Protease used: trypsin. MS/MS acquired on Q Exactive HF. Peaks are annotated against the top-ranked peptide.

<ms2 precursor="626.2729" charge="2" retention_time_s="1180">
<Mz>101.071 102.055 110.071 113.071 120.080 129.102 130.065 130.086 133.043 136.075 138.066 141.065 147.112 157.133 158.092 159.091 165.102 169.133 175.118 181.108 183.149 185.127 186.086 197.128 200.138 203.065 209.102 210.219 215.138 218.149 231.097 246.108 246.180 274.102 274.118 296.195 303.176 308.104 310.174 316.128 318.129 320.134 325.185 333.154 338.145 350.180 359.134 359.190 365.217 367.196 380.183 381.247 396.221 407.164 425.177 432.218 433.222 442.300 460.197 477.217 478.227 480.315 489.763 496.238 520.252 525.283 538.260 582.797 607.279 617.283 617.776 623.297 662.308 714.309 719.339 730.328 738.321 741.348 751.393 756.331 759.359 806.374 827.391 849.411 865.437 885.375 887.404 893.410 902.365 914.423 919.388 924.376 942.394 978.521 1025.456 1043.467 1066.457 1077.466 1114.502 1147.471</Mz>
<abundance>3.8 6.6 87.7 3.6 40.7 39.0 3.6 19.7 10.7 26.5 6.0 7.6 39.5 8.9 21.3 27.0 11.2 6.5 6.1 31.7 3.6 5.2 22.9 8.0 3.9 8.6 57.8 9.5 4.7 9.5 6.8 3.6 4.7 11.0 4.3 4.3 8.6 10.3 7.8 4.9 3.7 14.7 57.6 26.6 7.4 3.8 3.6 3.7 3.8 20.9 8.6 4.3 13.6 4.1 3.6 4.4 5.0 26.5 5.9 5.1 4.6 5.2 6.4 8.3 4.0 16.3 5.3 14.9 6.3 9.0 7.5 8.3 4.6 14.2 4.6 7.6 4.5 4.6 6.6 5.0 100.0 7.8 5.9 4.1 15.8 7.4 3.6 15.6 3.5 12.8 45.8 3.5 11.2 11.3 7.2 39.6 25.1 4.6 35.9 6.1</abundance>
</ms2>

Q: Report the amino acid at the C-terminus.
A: That is arginine (R).

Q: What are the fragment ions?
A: {"Imm-Q": 101.071, "Imm-E": 102.055, "Imm-F": 120.080, "Imm-C(cam)": 133.043, "a2": 158.092, "y1": 175.118, "b2": 186.086, "y2": 303.176, "b3-NH3": 316.128, "b3": 333.154, "int C[Carbamidomethyl]PT": 359.134, "y6 2+": 380.183, "y3": 432.218, "y7 2+": 460.197, "y5": 662.308, "y6-H2O": 741.348, "y6": 759.359, "y7-NH3": 902.365, "y7": 919.388, "y8": 1066.457}

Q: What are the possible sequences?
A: {"NAFC[Carbamidomethyl]PTEEQR": "99%"}

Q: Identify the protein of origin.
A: Uncharacterized protein LOC116295164 (LOC116295164, A0A6P8I1K6, Actinia tenebrosa), residues 131 to 140.

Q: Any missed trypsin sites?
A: No missed sites.

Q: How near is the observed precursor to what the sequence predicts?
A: Compared with the calculated m/z (626.2748), the error amounts to -3.0 ppm.

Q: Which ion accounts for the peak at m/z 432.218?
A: m/z 432.218: y3, the last 3 residues (EQR), charge 1+.